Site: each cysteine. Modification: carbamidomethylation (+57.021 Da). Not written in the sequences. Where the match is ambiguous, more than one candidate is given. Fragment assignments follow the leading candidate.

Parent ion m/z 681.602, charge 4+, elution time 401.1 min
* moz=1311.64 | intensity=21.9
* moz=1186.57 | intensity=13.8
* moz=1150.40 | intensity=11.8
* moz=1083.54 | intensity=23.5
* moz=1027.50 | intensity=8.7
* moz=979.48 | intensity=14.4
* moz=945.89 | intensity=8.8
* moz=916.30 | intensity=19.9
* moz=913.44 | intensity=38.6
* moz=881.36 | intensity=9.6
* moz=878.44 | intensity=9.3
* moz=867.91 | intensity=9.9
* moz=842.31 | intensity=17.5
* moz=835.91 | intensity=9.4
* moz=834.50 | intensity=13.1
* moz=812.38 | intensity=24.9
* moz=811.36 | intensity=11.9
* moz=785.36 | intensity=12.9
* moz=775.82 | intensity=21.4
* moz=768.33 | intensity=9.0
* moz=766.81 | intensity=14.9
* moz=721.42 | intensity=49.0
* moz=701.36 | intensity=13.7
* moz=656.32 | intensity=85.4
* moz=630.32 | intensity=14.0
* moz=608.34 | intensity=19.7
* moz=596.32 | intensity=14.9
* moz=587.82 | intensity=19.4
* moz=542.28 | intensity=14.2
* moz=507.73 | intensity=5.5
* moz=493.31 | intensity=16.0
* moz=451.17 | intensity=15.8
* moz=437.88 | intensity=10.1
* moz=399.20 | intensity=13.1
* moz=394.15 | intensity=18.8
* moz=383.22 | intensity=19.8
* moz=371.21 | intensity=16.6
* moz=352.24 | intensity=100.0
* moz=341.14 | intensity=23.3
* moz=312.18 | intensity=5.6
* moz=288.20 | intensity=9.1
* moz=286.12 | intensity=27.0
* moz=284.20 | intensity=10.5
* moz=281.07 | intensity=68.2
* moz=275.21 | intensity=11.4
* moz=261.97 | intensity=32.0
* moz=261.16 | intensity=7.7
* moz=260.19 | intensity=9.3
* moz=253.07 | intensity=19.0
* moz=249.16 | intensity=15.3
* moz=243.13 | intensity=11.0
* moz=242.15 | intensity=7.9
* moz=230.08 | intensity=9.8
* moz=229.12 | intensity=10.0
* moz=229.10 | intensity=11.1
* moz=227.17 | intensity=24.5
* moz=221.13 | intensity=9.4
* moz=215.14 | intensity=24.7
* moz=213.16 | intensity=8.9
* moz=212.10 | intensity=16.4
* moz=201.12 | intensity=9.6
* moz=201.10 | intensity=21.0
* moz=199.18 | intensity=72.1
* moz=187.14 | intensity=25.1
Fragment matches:
  312.18 y2 +HR
  383.22 y3 +A
  596.32 y5 +NV
  913.44 y8 +TSE
  1083.54 y10 +GI
  542.28 y10++
  1311.64 y12 +PM
  656.32 y12++
  437.88 y12+++
  227.17 b2 +LL
  1186.57 b10
  199.18 a2
  286.12 internal-PMG
  399.20 internal-IPMG
Suggested sequence: LLENELAKDCLIPMGITSENVAHR, probability 0.90
Chemical formula: C116H195N33O38S2
Theoretical neutral mass: 2722.3782 Da
Source protein: Uncharacterized protein (TRIADDRAFT_37427, B3RT97)
Observed mass: 2722.379 Da

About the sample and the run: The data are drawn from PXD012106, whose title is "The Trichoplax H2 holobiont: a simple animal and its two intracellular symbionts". organism=Trichoplax sp. H2. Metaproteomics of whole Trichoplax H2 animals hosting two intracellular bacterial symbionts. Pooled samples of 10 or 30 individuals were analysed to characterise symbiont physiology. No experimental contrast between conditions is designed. Sample details: material: whole animals. The protease here was trypsin. The measurements used Q Exactive as the mass spectrometer and HCD for fragmentation.